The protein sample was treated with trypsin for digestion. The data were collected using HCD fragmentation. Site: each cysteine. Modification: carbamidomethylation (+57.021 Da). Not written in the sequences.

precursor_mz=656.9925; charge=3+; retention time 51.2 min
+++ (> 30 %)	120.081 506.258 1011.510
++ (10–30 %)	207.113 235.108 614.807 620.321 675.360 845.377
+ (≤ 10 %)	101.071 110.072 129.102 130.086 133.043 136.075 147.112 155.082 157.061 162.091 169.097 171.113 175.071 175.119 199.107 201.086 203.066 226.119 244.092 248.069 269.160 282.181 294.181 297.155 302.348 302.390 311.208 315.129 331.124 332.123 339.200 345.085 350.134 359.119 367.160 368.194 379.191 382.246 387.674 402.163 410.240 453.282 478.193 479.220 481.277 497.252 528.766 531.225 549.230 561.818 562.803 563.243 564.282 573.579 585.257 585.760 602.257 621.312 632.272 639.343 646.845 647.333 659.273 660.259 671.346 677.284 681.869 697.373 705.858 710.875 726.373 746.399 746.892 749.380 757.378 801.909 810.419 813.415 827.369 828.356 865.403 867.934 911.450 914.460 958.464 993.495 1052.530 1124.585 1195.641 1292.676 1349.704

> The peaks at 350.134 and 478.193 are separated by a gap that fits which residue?
A gap of 128.059 fits glutamine (Q), residue mass 128.059.

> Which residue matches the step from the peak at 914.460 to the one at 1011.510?
A gap of 97.050 fits proline (P), residue mass 97.053.

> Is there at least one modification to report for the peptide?
No, nothing to report.

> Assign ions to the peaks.
147.112 → y1 +K
726.373 → y6
813.415 → y7 +S
914.460 → y8 +T
1011.510 → y9 +P
506.258 → y9++
1124.585 → y10 +I
562.803 → y10++
1195.641 → y11 +A
1292.676 → y12 +P
646.845 → y12++
1349.704 → y13 +G
675.360 → y13++
710.875 → y14++ +A
746.399 → y15++ +A
810.419 → y16++ +Q
867.934 → y17++ +D
911.450 → y18++ +S
235.108 → b2 +FS
350.134 → b3 +D
478.193 → b4 +Q
549.230 → b5 +A
677.284 → b7 +AG
845.377 → b9 +PA
958.464 → b10 +I
129.102 → y1-H2O
130.086 → y1-NH3
993.495 → y9-H2O
497.252 → y9-H2O++
801.909 → y16-NH3++
332.123 → b3-H2O
531.225 → b5-H2O
602.257 → b6-H2O
659.273 → b7-H2O
660.259 → b7-NH3
827.369 → b9-H2O
828.356 → b9-NH3
207.113 → a2
155.082 → internal-GP
169.097 → internal-PA
171.113 → internal-PT-CO
175.071 → internal-SD-CO
199.107 → internal-PT
203.066 → internal-SD
226.119 → internal-AGP
244.092 → internal-DQ
282.181 → internal-PAI
297.155 → internal-AAGP
315.129 → internal-DQA
331.124 → internal-SDQ
339.200 → internal-GPAI
402.163 → internal-SDQA
101.071 → imm. Q
120.081 → imm. F
136.075 → imm. Y

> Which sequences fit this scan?
FSDQAAGPAIPTSNSYSKK
Confidence in the match: 99%